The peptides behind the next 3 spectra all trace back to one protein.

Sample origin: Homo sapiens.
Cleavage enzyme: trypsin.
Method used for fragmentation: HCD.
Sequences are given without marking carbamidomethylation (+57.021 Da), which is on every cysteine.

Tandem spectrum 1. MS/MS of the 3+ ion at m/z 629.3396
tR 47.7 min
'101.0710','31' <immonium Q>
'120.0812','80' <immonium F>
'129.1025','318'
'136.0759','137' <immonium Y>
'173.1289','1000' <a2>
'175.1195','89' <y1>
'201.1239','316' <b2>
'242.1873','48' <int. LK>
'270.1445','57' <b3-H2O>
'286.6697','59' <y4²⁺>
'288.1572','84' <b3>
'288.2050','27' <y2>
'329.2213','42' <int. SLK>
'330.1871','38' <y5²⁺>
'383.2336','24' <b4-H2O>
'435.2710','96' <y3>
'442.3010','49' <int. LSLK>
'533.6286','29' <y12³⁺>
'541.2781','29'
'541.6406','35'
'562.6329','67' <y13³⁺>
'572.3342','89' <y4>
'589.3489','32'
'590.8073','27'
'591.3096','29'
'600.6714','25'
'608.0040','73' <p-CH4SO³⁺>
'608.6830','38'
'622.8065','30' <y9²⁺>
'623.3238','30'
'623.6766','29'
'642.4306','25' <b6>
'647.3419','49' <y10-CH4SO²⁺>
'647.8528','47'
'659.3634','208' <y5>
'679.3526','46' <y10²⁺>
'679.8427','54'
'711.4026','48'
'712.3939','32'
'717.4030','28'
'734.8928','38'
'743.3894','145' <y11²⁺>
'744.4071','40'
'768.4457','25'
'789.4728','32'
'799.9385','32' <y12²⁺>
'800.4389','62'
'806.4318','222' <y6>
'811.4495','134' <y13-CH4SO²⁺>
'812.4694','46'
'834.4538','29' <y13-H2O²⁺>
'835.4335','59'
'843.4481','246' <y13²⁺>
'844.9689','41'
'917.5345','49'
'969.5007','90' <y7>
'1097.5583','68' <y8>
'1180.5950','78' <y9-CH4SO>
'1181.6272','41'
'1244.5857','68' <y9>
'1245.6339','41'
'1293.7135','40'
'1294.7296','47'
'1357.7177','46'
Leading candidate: SLSLKIM(+15.99)QYFSHFIR - high, 99%

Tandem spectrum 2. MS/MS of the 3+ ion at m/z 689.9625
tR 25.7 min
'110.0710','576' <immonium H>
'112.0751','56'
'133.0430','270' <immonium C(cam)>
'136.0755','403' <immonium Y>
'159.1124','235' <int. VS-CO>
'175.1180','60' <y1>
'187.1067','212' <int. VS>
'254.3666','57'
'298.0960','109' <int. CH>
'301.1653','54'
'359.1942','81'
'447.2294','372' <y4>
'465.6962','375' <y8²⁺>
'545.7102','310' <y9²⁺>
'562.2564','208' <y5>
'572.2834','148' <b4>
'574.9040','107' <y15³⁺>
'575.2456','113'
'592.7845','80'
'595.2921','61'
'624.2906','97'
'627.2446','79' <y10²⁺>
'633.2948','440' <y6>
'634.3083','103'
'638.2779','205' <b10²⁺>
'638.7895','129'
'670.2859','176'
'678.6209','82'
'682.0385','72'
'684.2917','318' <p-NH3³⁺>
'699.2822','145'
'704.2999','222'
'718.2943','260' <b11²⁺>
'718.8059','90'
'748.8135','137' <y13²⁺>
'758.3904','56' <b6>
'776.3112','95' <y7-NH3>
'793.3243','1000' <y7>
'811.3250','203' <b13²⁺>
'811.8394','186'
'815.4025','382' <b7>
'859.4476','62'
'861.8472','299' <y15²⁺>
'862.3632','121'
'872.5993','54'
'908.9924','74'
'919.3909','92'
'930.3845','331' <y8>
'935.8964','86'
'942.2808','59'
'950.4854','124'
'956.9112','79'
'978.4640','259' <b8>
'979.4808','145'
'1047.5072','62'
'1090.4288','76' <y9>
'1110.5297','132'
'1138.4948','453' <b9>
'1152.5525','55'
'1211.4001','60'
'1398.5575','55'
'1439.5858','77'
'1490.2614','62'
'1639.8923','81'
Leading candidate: (+42.01)-RFPEVSGYCHCADSQGR - high, 99%

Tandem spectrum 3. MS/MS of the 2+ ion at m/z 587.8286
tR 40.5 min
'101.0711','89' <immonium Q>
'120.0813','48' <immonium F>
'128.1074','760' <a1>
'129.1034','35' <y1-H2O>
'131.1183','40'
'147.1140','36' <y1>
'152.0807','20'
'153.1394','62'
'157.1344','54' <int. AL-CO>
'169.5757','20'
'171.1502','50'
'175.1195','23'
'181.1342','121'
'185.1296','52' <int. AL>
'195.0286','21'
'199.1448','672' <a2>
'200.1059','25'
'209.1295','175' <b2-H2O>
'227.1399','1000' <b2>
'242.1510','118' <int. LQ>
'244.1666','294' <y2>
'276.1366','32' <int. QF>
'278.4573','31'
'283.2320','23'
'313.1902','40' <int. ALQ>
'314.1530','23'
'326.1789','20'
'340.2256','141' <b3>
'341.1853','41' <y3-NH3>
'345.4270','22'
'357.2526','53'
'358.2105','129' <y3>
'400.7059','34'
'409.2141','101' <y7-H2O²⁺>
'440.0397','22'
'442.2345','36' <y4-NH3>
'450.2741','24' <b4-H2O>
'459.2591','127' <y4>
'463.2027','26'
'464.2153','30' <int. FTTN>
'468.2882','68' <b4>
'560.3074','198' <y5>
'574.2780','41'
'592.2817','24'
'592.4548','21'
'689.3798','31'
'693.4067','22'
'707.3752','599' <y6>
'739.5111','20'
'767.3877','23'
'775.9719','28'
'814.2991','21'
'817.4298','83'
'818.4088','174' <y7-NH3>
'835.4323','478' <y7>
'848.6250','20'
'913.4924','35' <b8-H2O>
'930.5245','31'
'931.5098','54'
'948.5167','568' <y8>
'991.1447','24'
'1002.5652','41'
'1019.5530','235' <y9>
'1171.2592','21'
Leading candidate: (+42.01)-LALQFTTNPK - high, 99%

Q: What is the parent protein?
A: Thyroglobulin (TG, P01266).